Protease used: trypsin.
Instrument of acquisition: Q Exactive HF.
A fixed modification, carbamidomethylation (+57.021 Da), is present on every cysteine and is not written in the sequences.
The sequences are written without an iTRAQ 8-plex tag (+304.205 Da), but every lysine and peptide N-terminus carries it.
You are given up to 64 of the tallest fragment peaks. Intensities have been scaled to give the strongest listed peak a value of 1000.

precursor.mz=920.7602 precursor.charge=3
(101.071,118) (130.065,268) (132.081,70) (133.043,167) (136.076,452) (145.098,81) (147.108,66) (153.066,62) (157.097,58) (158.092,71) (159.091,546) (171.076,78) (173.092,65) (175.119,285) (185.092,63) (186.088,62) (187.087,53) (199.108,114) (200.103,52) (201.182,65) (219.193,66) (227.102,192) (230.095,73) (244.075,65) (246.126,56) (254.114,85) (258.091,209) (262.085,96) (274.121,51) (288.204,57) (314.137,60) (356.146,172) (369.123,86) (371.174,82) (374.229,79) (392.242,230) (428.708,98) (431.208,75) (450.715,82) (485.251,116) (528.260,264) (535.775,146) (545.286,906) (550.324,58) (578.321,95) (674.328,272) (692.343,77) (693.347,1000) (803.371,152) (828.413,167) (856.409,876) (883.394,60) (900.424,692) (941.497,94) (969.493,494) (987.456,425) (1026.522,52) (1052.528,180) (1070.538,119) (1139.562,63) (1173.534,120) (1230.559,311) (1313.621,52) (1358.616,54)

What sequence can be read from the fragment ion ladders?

The precursor, m/z 920.7602 with charge state 3+, has neutral mass 2759.259 Da.

y ladder, starting at 19.018 for water plus a proton, read from the C-terminus:
y1 175.119: +156.101 = R
y2 288.204: +113.085 = L/I
y4 545.286: +257.082 = a mass that would fit C(+57.02) + P, or E + Q
y5 674.328: +129.042 = E
y6 803.371: +129.043 = E
y7 900.424: +97.053 = P
y8 987.456: +87.032 = S
y9 1173.534: +186.078 = W
y11 1358.616: +185.082 = a mass that would fit A + N, or G + Q
MH+ - last y ion: 1401.65 = unidentified residues

b series from the N-terminal end, starting value H+ (1.007):
b1 392.242: +391.235 = S with the terminal +304.21
b2 578.321: +186.079 = W
b3 693.347: +115.026 = D
b4 856.409: +163.062 = Y
b5 969.493: +113.084 = L/I
b6 1070.538: +101.045 = T

b 1070.538 plus y 1358.616 differs from the neutral mass plus two protons by 332.12 = unidentified residues

Combined: SWDYLT[332.12 Da][185.082 Da]WSPEE[257.082 Da]LR. These steps give only the mass of each gap. L is written for L/I.

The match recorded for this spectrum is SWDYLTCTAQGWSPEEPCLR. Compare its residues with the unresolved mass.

- C[Carbamidomethyl]TA: calculated 332.115, observed 332.12
- QG: calculated 185.080, observed 185.082
- PC[Carbamidomethyl]: calculated 257.083, observed 257.082
The peptide's calculated mass is 2759.263 Da.

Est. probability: 99%
Ions assigned: 175.119 -> y1+; 288.204 -> y2+; 545.286 -> y4+; 674.328 -> y5+; 803.371 -> y6+; 900.424 -> y7+; 450.715 -> y7++; 987.456 -> y8+; 1173.534 -> y9+; 1358.616 -> y11+; 392.242 -> b1+; 578.321 -> b2+; 693.347 -> b3+; 856.409 -> b4+; 969.493 -> b5+; 1070.538 -> b6+; 158.092 -> y1-NH3+; 431.208 -> y3-NH3+; 528.260 -> y4-NH3+; 883.394 -> y7-NH3+; 1052.528 -> b6-H2O+; 1313.621 -> b8-H2O+; 550.324 -> a2+; 828.413 -> a4+; 941.497 -> a5+; 145.098 -> int. TA-CO; 157.097 -> int. SP-CO; 173.092 -> int. TA; 185.092 -> int. SP; 186.088 -> int. QG; 199.108 -> int. PE-CO; 200.103 -> int. AQ; 227.102 -> int. PE; 230.095 -> int. PC-CO; 244.075 -> int. TC-H2O; 258.091 -> int. PC; 262.085 -> int. TC; 274.121 -> int. WS; 314.137 -> int. SPE; 356.146 -> int. PEE; 371.174 -> int. WSP; 101.071 -> immonium Q; 133.043 -> immonium C(cam); 136.076 -> immonium Y; 159.091 -> immonium W